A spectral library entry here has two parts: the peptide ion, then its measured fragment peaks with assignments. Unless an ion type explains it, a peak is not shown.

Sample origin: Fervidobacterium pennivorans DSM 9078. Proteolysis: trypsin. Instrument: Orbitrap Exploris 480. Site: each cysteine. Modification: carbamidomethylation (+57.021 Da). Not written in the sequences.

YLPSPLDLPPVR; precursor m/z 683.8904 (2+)
- {136.076, 999} Y immonium
- {157.097, 225} int(PS-28)
- {175.119, 197} y1
- {183.149, 201} int(LP-28)
- {185.092, 328} int(PS)
- {197.128, 132} int(PV)
- {211.144, 140} int(LP)
- {249.160, 606} a2
- {277.155, 147} b2
- {326.171, 192} int(PLD)
- {453.774, 574} y8(2+)
- {468.293, 549} y4
- {581.379, 434} y5
- {696.406, 385} y6
- {809.492, 181} y7
- {906.542, 607} y8
- {993.573, 222} y9
- {1090.627, 692} y10
Posterior probability: 99%

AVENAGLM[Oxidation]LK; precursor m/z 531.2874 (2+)
- {129.102, 999} y1-18
- {130.086, 169} y1-17
- {143.118, 980} a2
- {147.113, 296} y1
- {171.113, 440} b2
- {260.196, 68} y2
- {407.232, 108} y3
- {577.339, 193} y5
- {584.379, 63} y6-64
- {648.375, 123} y6
- {698.422, 136} y7-64
- {762.416, 153} y7
- {827.462, 195} y8-64
- {891.459, 169} y8
Posterior probability: 99%

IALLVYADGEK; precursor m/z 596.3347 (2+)
- {129.102, 789} y1-18
- {136.076, 871} Y immonium
- {147.112, 354} y1
- {157.133, 421} a2
- {185.128, 823} b2
- {298.213, 529} b3
- {316.150, 999} y3-17
- {682.302, 584} y6
- {781.368, 711} y7
- {894.456, 630} y8
- {1007.541, 304} y9
Posterior probability: 99%

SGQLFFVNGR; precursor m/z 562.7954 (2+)
- {120.081, 370} F immonium
- {145.061, 260} b2
- {158.092, 43} y1-17
- {175.119, 149} y1
- {186.087, 111} int(GQ)
- {232.140, 50} y2
- {233.165, 42} int(LF-28)
- {245.125, 60} a3
- {261.158, 63} int(LF)
- {273.119, 563} b3
- {329.152, 64} y3-17
- {346.183, 145} y3
- {386.202, 90} b4
- {445.251, 253} y4
- {592.319, 631} y5
- {739.387, 999} y6
- {852.472, 521} y7
Posterior probability: 99%

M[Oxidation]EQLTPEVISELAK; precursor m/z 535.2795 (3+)
- {129.102, 999} y1-18
- {147.113, 470} y1
- {200.139, 322} y2-18
- {201.124, 305} y2-17
- {405.143, 827} b3
- {493.281, 328} y9(2+)
- {518.228, 390} b4
- {547.307, 912} y5
- {601.260, 419} b5-18
- {619.274, 455} b5
- {759.461, 522} y7
Posterior probability: 99%